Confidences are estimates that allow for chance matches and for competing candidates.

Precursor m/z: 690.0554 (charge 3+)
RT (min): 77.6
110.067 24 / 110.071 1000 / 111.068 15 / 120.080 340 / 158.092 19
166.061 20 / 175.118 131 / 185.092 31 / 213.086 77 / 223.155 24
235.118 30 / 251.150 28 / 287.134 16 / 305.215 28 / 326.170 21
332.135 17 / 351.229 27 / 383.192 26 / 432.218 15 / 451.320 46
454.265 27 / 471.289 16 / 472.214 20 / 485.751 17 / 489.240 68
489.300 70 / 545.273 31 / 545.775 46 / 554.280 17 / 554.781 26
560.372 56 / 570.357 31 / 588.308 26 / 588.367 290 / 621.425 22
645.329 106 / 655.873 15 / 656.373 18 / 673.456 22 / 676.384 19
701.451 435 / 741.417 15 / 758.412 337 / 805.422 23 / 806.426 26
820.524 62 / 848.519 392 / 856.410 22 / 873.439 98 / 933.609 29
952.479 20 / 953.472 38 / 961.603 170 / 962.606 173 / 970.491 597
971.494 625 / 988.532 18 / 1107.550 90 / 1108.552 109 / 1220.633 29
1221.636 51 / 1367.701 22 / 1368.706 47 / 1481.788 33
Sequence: [+304.2071]-PSVLFLHPDLGVGGAER
Confidence: 99%
Mods: a TMTpro tag on the N-terminus; Molecular formula: C88[13C]7H151N23[15N]2O26; Explained intensity: 92%; Bonds covered: 13 of 16; Measured neutral mass: 2067.144 Da; Order not shown by the fragments: P1-S2, G14-E16
Identified fragments: 175.118 (y1) | 432.218 (y4) | 489.240 (y5) | 588.308 (y6) | 645.329 (y7) | 758.412 (y8) | 873.439 (y9) | 970.491 (y10) | 485.751 (y10++) | 1107.550 (y11) | 554.280 (y11++) | 1220.633 (y12) | 1367.701 (y13) | 489.300 (b2) | 588.367 (b3) | 701.451 (b4) | 848.519 (b5) | 961.603 (b6) | 655.873 (b9++) | 158.092 (y1-NH3) | 287.134 (y2-NH3) | 472.214 (y5-NH3) | 856.410 (y9-NH3) | 952.479 (y10-H2O) | 953.472 (y10-NH3) | 545.273 (y11-H2O++) | 471.289 (b2-H2O) | 570.357 (b3-H2O) | 560.372 (a3) | 673.456 (a4) | 820.524 (a5) | 933.609 (a6) | 185.092 (int PD-CO) | 213.086 (int PD) | 223.155 (int LH-CO) | 235.118 (int HP) | 251.150 (int LH) | 326.170 (int PDL) | 383.192 (int PDLG) | 110.071 (imm. H) | 120.080 (imm. F) | 305.215 (whole tag) | 656.373 (b9++ 13C) | 962.606 (b6 13C) | 971.494 (y10 13C) | 1108.552 (y11 13C)

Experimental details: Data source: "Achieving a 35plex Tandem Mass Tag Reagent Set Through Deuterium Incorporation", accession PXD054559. Species of origin: Homo sapiens. Conditions of this sample: material: cells. Proteolysis was carried out with trypsin. The technique used to fragment the peptides was HCD.